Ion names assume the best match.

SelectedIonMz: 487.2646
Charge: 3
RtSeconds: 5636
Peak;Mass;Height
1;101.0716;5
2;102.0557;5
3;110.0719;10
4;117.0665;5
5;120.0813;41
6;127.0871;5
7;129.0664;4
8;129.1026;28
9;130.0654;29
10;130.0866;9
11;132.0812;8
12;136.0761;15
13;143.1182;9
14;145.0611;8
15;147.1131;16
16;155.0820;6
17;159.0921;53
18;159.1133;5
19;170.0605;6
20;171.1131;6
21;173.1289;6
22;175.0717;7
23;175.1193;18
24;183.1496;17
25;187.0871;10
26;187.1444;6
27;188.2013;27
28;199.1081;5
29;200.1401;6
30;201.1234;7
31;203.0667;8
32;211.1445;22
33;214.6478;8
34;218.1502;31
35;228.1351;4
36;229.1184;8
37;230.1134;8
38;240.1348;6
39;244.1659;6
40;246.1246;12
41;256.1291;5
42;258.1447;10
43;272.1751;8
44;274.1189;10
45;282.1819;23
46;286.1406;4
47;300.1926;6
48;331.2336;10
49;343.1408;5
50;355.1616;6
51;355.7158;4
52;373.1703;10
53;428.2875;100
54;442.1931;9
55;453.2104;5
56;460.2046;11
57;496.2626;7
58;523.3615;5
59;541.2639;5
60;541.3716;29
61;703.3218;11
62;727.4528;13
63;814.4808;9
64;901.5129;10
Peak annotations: 147.11 -> y1 +K | 218.15 -> y2 +A | 331.23 -> y3 +L | 428.29 -> y4 +P | 214.65 -> y4^2+ | 541.37 -> y5 +L | 727.45 -> y6 +W | 814.48 -> y7 +S | 901.51 -> y8 +S | 145.06 -> b2 +SG | 258.14 -> b3 +L | 373.17 -> b4 +D | 460.20 -> b5 +S | 129.10 -> y1-H2O | 130.09 -> y1-NH3 | 200.14 -> y2-H2O | 201.12 -> y2-NH3 | 355.72 -> y6-NH3^2+ | 240.13 -> b3-H2O | 355.16 -> b4-H2O | 442.19 -> b5-H2O | 541.26 -> b6-H2O | 117.07 -> a2 | 143.12 -> int(GL-CO) | 171.11 -> int(GL) | 175.07 -> int(SS) | 183.15 -> int(LP-CO) | 203.07 -> int(DS) | 211.14 -> int(LP) | 229.12 -> int(LD) | 246.12 -> int(SW-CO) | 274.12 -> int(SW) | 282.18 -> int(PLA) | 286.14 -> int(GLD) | 159.09 -> imm(W)
First choice: SGLDSVSSWLPLAK (0.99)
Modifications: none
Formula: C66H106N16O21
Backbone bonds with an ion: 12 of 13
Precursor neutral mass: 1458.772 Da

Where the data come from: The biological source of the sample is Homo sapiens. Conditions of this sample: material: bladder tissue; method: LC-MS/MS, Q Exactive HF. Digestion: trypsin. Ions fragmented via HCD.